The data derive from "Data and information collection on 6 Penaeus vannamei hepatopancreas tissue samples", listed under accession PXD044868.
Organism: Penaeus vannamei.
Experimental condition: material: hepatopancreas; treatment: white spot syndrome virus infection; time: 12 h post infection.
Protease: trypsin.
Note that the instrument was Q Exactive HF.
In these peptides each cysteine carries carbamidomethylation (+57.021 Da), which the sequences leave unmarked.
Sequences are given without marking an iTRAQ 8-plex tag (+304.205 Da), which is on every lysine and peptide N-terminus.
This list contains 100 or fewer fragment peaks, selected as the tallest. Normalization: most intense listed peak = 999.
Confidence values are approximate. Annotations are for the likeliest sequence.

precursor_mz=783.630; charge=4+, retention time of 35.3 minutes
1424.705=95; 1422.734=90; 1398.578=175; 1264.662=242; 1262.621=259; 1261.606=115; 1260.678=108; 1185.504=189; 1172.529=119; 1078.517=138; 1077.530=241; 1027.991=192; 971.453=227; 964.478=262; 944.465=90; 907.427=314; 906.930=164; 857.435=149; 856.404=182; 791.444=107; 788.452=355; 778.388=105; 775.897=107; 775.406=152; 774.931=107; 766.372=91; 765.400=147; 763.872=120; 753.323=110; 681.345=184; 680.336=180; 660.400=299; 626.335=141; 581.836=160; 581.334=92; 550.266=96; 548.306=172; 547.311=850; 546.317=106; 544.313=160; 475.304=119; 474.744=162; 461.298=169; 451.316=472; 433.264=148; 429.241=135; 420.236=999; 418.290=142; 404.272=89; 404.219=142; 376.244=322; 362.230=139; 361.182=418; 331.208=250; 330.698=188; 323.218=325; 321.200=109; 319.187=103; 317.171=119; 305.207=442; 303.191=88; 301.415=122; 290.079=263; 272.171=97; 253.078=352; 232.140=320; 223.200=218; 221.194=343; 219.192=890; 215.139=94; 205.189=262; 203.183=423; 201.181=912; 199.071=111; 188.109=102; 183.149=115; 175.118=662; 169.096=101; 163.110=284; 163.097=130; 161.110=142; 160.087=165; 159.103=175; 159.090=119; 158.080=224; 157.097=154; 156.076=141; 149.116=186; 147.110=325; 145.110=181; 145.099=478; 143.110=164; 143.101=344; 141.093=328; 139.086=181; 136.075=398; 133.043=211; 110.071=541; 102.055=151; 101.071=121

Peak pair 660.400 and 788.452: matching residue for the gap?
The two peaks differ by 128.052; this matches glutamine (Q), residue mass 128.059.

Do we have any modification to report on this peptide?
No.

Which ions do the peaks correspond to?
175.118 (y1 +R); 232.140 (y2 +G); 331.208 (y3 +V); 544.313 (y5 +NV); 546.317 (y7^2+ +KD); 626.335 (y8^2+ +C); 763.872 (y10^2+ +CD); 856.404 (y12^2+ +GQ); 906.930 (y13^2+ +T); 971.453 (y14^2+ +E); 1027.991 (y15^2+ +L); 1172.529 (y17^2+ +CE); 376.244 (b1 +A); 433.264 (b2 +G); 547.311 (b3 +N); 660.400 (b4 +L); 788.452 (b5 +Q); 1077.530 (b7 +CE); 101.071 (immonium Q); 102.055 (immonium E); 133.043 (immonium C(cam)); 907.427 (y13^2+ M+1)

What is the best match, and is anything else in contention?
AGNLQCELETGQCDCKDNVVGR - confident

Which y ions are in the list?
y1, y2, y3, y5, y7, y8, y10, y12, y13, y14, y15 and y17.

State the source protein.
Laminin subunit alpha (C7M84_002668, A0A423TQC0), residues 1290 to 1311.

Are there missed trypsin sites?
Total missed: 1 (after K16).

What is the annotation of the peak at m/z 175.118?
m/z: 175.118 | Ion: y1 | Description: the last residue (R), charge 1+